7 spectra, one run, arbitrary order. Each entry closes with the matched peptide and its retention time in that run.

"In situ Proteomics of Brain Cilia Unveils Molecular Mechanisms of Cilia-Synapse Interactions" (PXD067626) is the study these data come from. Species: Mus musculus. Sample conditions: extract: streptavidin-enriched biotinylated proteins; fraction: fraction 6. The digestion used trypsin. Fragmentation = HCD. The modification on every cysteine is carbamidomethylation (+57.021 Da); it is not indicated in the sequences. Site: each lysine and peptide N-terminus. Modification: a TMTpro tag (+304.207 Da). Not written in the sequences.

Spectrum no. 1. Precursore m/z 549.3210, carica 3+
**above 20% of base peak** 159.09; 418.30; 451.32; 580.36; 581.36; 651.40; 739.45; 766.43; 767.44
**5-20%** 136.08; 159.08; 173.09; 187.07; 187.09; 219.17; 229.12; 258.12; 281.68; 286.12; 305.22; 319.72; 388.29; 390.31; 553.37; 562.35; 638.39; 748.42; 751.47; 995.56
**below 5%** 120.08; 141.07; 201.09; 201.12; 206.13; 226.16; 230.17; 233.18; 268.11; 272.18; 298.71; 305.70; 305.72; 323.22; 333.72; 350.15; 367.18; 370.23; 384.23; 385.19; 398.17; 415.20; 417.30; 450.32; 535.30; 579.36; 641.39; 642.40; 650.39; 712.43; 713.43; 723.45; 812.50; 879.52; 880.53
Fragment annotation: 451.32 y(1) | 226.16 y(1)^2 | 580.36 y(2) | 651.40 y(3) | 766.43 y(4) | 879.52 y(5) | 418.30 b(1) | 581.36 b(2) | 767.44 b(3) | 880.53 b(4) | 995.56 b(5) | 562.35 y(2)-H2O | 281.68 y(2)-H2O^2 | 748.42 y(4)-H2O | 390.31 a(1) | 553.37 a(2) | 739.45 a(3) | 159.08 int. DA-CO | 173.09 int. AE-CO | 187.07 int. DA | 201.09 int. AE | 201.12 int. ID-CO | 229.12 int. ID | 350.15 int. YW | 415.20 int. WID | 136.08 imm Y | 159.09 imm W | 305.22 cleaved tag
Peptide call: LYWIDAEK [almost certain, 99%]
RT: 50.9 min

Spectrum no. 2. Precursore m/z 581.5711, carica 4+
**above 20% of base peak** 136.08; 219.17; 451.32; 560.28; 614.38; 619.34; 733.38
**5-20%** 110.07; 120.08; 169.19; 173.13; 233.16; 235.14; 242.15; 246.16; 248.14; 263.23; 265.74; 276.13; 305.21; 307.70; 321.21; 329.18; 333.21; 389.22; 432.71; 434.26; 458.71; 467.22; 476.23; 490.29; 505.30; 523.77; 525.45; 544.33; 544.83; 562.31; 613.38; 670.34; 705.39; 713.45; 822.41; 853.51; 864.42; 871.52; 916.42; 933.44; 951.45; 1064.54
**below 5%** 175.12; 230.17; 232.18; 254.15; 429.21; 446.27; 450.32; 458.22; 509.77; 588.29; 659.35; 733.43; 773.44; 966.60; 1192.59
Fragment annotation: 451.32 y(1) | 614.38 y(2) | 307.70 y(2)^2 | 713.45 y(3) | 871.52 y(5) | 434.26 b(1) | 505.30 b(2) | 562.31 b(3) | 619.34 b(4) | 733.38 b(5) | 864.42 b(6) | 951.45 b(7) | 1064.54 b(8) | 1192.59 b(9) | 853.51 y(5)-H2O | 966.60 y(6)-H2O | 933.44 b(7)-H2O | 705.39 a(5) | 242.15 int. IQ | 248.14 int. QF-CO | 276.13 int. QF | 329.18 int. SIQ | 389.22 int. IQF | 120.08 imm F | 136.08 imm Y | 305.21 cleaved tag
Peptide call: EAGGNMSIQFLGTVYK [almost certain, 99%]
RT: 57.1 min

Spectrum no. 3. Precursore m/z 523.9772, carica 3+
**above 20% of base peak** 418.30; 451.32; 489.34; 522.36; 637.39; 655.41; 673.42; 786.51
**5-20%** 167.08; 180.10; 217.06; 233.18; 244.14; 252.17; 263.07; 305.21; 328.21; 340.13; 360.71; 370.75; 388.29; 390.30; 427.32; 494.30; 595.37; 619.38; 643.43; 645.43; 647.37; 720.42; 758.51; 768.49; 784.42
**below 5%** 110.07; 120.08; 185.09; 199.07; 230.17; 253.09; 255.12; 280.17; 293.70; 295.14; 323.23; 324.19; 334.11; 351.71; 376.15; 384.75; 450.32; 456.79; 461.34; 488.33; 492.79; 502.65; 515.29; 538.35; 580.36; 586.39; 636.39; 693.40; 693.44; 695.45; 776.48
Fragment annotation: 451.32 y(1) | 522.36 y(2) | 637.39 y(3) | 784.42 y(4) | 418.30 b(1) | 489.34 b(2) | 586.39 b(3) | 673.42 b(4) | 786.51 b(5) | 619.38 y(3)-H2O | 720.42 y(4)-CH4SO | 655.41 b(4)-H2O | 768.49 b(5)-H2O | 390.30 a(1) | 461.34 a(2) | 645.43 a(4) | 758.51 a(5) | 502.65 p-CH4SO^3 | 167.08 int. PS-H2O | 185.09 int. PS | 263.07 int. M[+15.9949]D | 334.11 int. M[+15.9949]DA | 376.15 int. LM[+15.9949]D | 305.21 cleaved tag
Peptide call: LAPSLM[+15.9949]DAK [almost certain, 99%]
RT: 31.8 min

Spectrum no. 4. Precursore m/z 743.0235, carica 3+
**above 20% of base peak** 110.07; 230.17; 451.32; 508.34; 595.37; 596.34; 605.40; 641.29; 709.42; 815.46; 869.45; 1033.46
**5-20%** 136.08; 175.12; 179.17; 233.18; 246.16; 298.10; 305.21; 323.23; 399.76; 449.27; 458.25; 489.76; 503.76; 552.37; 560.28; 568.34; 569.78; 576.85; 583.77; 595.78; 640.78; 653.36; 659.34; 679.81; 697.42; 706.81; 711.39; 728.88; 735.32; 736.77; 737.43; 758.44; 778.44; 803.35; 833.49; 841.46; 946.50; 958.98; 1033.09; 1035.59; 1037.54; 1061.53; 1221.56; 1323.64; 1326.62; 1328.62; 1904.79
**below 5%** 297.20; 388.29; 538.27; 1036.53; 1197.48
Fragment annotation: 451.32 y(1) | 508.34 y(2) | 595.37 y(3) | 758.44 y(4) | 815.46 y(5) | 946.50 y(6) | 1061.53 y(7) | 1221.56 y(8) | 679.81 y(9)^2 | 449.27 b(2) | 596.34 b(3) | 709.42 b(4) | 869.45 b(5) | 503.76 b(6)^2 | 583.77 b(7)^2 | 641.29 b(8)^2 | 706.81 b(9)^2 | 735.32 b(10)^2 | 568.34 a(3) | 841.46 a(5) | 298.10 int. CH | 110.07 imm H | 136.08 imm Y | 305.21 cleaved tag
Peptide call: GSFICHCDMGYSGK [almost certain, 99%]
RT: 29.7 min

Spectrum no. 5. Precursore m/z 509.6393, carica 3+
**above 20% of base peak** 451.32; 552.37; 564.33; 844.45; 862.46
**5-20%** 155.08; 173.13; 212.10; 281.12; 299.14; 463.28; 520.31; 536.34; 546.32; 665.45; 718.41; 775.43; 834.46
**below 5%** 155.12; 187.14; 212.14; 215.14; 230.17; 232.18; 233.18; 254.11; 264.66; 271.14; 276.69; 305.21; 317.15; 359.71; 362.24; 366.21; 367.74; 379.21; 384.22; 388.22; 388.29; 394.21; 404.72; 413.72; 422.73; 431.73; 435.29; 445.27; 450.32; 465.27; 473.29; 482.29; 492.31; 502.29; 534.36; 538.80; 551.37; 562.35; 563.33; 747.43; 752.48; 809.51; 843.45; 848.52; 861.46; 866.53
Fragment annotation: 451.32 y(1) | 552.37 y(2) | 276.69 y(2)^2 | 665.45 y(3) | 752.48 y(4) | 866.53 y(5) | 775.43 b(5) | 862.46 b(6) | 534.36 y(2)-H2O | 367.74 y(4)-H2O^2 | 848.52 y(5)-H2O | 844.45 b(6)-H2O | 520.31 a(3) | 747.43 a(5) | 834.46 a(6) | 187.14 int. IT-CO | 215.14 int. IT | 305.21 cleaved tag
Peptide call: AGDLNSITK [almost certain, 98%]
RT: 18.5 min

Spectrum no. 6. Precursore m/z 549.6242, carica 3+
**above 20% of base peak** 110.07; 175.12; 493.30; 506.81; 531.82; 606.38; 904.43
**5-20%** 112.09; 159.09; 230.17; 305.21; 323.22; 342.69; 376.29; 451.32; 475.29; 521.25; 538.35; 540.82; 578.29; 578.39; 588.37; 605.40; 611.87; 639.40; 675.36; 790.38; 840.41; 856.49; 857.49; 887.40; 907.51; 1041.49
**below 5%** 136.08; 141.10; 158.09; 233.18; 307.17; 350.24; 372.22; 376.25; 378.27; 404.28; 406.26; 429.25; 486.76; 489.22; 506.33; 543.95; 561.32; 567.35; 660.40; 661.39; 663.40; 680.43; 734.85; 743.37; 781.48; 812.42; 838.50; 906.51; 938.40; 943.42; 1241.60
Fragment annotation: 175.12 y(1) | 561.32 y(4) | 675.36 y(5) | 790.38 y(6) | 904.43 y(7) | 1041.49 y(8) | 521.25 y(8)^2 | 1241.60 y(10) | 406.26 b(1) | 493.30 b(2) | 606.38 b(3) | 372.22 b(4)^2 | 429.25 b(5)^2 | 486.76 b(6)^2 | 158.09 y(1)-NH3 | 887.40 y(7)-NH3 | 475.29 b(2)-H2O | 588.37 b(3)-H2O | 578.29 b(8)-H2O^2 | 378.27 a(1) | 578.39 a(3) | 543.95 p-NH3^3 | 110.07 imm H | 112.09 imm R-NH3 | 159.09 imm W | 305.21 cleaved tag
Peptide call: TSLHNDNSWIR [almost certain, 99%]
RT: 19.9 min

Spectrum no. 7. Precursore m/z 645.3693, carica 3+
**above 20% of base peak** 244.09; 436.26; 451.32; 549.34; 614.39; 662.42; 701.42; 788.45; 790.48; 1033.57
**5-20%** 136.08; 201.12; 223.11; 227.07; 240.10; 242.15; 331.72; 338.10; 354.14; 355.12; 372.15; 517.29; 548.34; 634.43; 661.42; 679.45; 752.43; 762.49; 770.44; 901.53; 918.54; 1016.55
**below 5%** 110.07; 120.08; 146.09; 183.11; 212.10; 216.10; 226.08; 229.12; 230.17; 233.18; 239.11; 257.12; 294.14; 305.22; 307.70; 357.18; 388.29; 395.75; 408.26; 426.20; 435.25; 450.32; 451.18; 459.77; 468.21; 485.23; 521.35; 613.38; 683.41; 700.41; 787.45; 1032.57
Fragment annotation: 451.32 y(1) | 614.39 y(2) | 307.70 y(2)^2 | 701.42 y(3) | 788.45 y(4) | 901.53 y(5) | 436.26 b(1) | 549.34 b(2) | 662.42 b(3) | 790.48 b(4) | 918.54 b(5) | 1033.57 b(6) | 683.41 y(3)-H2O | 770.44 y(4)-H2O | 408.26 a(1) | 521.35 a(2) | 634.43 a(3) | 762.49 a(4) | 183.11 int. LS-H2O | 201.12 int. LS | 216.10 int. QD-CO | 229.12 int. DL | 242.15 int. LQ | 244.09 int. QD | 257.12 int. QQ | 357.18 int. QDL | 372.15 int. QQD | 485.23 int. LQQD | 136.08 imm Y | 305.22 cleaved tag
Peptide call: MLLQQDLSSYK [almost certain, 99%]
RT: 49.4 min